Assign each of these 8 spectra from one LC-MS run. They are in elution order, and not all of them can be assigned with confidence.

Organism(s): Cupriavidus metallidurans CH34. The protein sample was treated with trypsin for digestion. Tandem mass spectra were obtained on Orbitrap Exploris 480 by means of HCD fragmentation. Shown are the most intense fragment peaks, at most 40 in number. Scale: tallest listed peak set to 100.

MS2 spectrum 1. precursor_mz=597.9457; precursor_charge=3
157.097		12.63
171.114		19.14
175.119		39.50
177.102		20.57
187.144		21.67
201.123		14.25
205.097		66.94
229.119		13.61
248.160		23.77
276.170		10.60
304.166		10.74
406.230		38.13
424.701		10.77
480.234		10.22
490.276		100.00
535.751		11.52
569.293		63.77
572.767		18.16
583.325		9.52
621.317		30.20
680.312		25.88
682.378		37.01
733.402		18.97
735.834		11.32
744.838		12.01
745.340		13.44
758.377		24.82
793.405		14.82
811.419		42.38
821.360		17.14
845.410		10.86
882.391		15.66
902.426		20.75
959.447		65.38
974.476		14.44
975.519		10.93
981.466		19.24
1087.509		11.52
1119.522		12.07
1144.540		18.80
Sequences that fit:
1. FGVEGGTGQGGSHMPFAR [99%]
Theoretical neutral mass: 1790.8159 Da | Source protein: Endoribonuclease L-PSP (Rmet_4773, Q1LDZ1)
Labelled peaks: [(175.119, "y1"), (490.276, "y4"), (621.317, "y5"), (758.377, "y6"), (845.410, "y7"), (902.426, "y8"), (959.447, "y9"), (480.234, "y9^2+"), (1087.509, "y10"), (1144.540, "y11"), (572.767, "y11^2+"), (680.312, "y14^2+"), (744.838, "y15^2+"), (205.097, "b2"), (304.166, "b3"), (535.751, "y10-NH3^2+"), (735.834, "y15-H2O^2+"), (177.102, "a2"), (276.170, "a3"), (157.097, "GV internal"), (201.123, "VE-CO internal"), (229.119, "VE internal"), (745.340, "y15^2+ M+1")]

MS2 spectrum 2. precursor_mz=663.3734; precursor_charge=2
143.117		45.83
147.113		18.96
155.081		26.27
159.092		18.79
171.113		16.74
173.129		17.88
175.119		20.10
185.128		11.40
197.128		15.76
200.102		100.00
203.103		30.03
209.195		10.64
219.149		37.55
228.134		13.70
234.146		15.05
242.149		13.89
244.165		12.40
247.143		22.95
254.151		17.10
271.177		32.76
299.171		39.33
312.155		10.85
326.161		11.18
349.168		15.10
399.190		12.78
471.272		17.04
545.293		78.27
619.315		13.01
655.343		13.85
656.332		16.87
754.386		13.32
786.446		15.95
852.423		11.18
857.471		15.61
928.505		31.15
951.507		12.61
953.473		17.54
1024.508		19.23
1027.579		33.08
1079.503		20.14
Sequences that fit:
1. GAAVVAALQPVDSK [99%]
Theoretical neutral mass: 1324.7351 Da | Source protein: Copper-binding protein (Rmet_0422, Q1LRB8)
Labelled peaks: [(147.113, "y1"), (234.146, "y2"), (349.168, "y3"), (545.293, "y5"), (786.446, "y7"), (857.471, "y8"), (928.505, "y9"), (1027.579, "y10"), (200.102, "b3"), (299.171, "b4"), (655.343, "y6-H2O"), (656.332, "y6-NH3"), (271.177, "a4"), (143.117, "AV-CO internal"), (171.113, "AV internal"), (185.128, "AL internal"), (197.128, "PV internal"), (242.149, "LQ internal"), (312.155, "PVD internal"), (399.190, "PVDS internal")]

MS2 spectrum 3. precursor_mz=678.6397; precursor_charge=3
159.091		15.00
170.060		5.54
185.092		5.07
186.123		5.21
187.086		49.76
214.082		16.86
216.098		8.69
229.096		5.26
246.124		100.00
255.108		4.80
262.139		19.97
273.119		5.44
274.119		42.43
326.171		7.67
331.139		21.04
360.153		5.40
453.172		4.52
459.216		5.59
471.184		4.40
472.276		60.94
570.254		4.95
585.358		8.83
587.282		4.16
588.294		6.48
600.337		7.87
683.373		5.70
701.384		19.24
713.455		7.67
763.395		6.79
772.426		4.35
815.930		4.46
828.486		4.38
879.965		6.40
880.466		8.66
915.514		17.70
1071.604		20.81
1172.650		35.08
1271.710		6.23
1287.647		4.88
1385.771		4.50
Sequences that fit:
1. DPYGGEIADSEHGPVMFGR [60%]
Labelled peaks: [(763.395, "y7"), (185.092, "a2")]
Likely co-fragmented peptide: SWGASGTNVTGVSDKLPLDK (3+), giving y2 262.139, b2 274.119, b3 331.139, y4 472.276, y5 585.358, y6 713.455, y7 828.486, y8 915.514, y10 1071.604, y11 1172.650, y13 1385.771

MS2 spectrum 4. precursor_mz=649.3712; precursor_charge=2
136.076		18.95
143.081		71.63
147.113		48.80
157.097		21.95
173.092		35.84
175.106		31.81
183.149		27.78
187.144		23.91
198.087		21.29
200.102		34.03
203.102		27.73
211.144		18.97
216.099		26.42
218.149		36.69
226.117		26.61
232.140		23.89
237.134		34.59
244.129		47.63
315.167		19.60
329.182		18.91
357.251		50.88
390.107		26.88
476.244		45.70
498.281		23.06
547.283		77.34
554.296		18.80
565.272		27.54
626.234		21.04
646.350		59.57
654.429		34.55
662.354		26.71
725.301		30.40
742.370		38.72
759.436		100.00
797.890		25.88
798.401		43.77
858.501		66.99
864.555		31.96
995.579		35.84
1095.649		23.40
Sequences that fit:
1. TTGSSPLPSIPLK [90%]
Theoretical neutral mass: 1296.7289 Da | Source protein: 2-hydroxychromene-2-carboxylate isomerase (Rmet_0109, Q1LS81)
Labelled peaks: [(147.113, "y1"), (357.251, "y3"), (654.429, "y6"), (864.555, "y8"), (1095.649, "y11"), (203.102, "b2"), (175.106, "a2")]

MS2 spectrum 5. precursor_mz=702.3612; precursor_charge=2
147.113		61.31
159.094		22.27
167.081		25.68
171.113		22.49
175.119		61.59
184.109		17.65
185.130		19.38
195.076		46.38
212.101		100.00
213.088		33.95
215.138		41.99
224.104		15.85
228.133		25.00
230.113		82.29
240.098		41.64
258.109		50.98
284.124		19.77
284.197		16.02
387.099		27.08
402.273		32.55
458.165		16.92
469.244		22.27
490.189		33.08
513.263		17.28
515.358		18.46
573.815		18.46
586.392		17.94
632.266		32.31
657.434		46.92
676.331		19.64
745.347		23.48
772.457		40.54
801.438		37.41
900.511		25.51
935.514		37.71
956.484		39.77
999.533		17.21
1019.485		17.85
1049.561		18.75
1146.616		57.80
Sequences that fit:
1. QEPNYDAALAALK [99%]
Theoretical neutral mass: 1402.7092 Da | Source protein: Thiol peroxidase (tpx, Q1LIT6)
Labelled peaks: [(147.113, "y1"), (402.273, "y4"), (515.358, "y5"), (586.392, "y6"), (657.434, "y7"), (772.457, "y8"), (935.514, "y9"), (1049.561, "y10"), (1146.616, "y11"), (573.815, "y11^2+"), (258.109, "b2"), (632.266, "b5"), (240.098, "b2-H2O"), (230.113, "a2"), (185.130, "AL internal")]

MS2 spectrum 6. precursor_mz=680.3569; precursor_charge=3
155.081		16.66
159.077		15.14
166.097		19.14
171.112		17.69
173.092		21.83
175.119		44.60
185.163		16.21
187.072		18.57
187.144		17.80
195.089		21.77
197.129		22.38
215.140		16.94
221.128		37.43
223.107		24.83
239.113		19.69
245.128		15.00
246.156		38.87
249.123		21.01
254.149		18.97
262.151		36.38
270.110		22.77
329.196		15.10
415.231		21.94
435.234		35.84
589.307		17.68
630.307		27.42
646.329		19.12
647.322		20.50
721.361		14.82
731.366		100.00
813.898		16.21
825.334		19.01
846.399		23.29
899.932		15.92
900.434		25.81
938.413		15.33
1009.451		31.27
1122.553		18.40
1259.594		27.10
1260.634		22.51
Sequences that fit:
1. ATLGAPVGIHLALYDADDAR [90%]
Theoretical neutral mass: 2038.0484 Da | Source protein: UDP-N-acetylmuramate--alanine ligase (Rmet_3061, Q1LIU3)
Labelled peaks: [(175.119, "y1"), (246.156, "y2"), (825.334, "y7"), (938.413, "y8"), (1009.451, "y9"), (1122.553, "y10"), (1259.594, "y11"), (630.307, "y11^2+"), (173.092, "b2"), (155.081, "b2-H2O"), (254.149, "PVG internal")]

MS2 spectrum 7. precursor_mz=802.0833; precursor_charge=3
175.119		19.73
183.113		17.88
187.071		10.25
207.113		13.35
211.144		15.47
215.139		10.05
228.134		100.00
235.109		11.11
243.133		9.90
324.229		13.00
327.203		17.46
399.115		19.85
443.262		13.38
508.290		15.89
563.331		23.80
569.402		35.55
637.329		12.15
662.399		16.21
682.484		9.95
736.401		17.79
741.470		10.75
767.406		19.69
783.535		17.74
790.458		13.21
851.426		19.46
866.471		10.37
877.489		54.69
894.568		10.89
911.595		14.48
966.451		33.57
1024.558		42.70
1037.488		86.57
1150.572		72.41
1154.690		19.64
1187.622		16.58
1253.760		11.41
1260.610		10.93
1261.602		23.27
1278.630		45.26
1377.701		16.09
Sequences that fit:
1. LETM(+15.99)LEQM(+15.99)AEGEVQTLPLIVK [90%]
Theoretical neutral mass: 2403.2277 Da | Source protein: Translation initiation factor IF-2 (infB, Q1LLR6)
Labelled peaks: [(569.402, "y5"), (682.484, "y6"), (783.535, "y7"), (911.595, "y8"), (243.133, "b2"), (894.568, "y8-NH3"), (215.139, "a2")]
Likely co-fragmented peptide: GAVVQLADDVEGYLR (2+), giving y1 175.119, b3 228.134, b4 327.203, y4 508.290, y5 637.329, y6 736.401, y7 851.426, y8 966.451, y9 1037.488, y10 1150.572, y11 1278.630, y12 1377.701

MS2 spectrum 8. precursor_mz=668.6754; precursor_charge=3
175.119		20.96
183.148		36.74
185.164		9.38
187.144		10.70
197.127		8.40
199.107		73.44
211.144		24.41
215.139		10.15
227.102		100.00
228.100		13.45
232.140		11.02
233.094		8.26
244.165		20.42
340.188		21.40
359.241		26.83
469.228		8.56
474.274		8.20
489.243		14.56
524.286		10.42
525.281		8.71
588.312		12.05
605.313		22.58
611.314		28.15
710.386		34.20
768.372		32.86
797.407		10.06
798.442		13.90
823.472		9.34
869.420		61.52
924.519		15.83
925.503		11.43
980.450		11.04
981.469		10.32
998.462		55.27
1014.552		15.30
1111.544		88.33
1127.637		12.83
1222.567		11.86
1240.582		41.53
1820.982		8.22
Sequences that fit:
1. GSTATMVFDVATIVSYVSR [90%]
Theoretical neutral mass: 2003.0034 Da | Source protein: Fumarylacetoacetate hydrolase family protein (Rmet_0020, Q1LSH0)
Labelled peaks: [(175.119, "y1"), (524.286, "y4"), (611.314, "y5"), (710.386, "y6"), (823.472, "y7"), (924.519, "y8"), (228.100, "b3-H2O")]